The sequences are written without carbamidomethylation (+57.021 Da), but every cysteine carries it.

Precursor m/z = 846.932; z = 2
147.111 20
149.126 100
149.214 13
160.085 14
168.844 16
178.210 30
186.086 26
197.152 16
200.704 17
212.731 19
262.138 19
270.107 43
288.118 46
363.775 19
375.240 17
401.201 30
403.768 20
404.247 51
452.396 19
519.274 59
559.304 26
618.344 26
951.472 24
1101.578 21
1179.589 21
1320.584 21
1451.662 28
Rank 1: ESALLEVFADVN[Deamidated]GVTK - secure
Calculated mass: 1691.8618 Da
Cleavages seen: 8 of 15
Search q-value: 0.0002
Source protein: ATP synthase subunit delta (atpH, A5FL33)
Residues the ladder does not order: E1-A3, E6-V7, F8-D10, G13-T15
Peak annotations: 147.111 [y1], 270.107 [b3-H2O], 288.118 [b3], 401.201 [b4], 404.247 [y4], 519.274 [y5], 618.344 [y6], 951.472 [y9], 1179.589 [y11]

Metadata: The sample was obtained from Flavobacterium johnsoniae UW101. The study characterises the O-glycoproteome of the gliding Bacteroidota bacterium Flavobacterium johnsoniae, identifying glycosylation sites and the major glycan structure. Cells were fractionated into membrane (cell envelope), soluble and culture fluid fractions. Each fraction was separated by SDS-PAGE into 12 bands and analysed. Sample conditions: strain: UW101; material: soluble fraction; extract: SDS-PAGE gel bands, trypsin digest. The peptides come from proteins digested with trypsin. Acquisition was done on Orbitrap Fusion Lumos.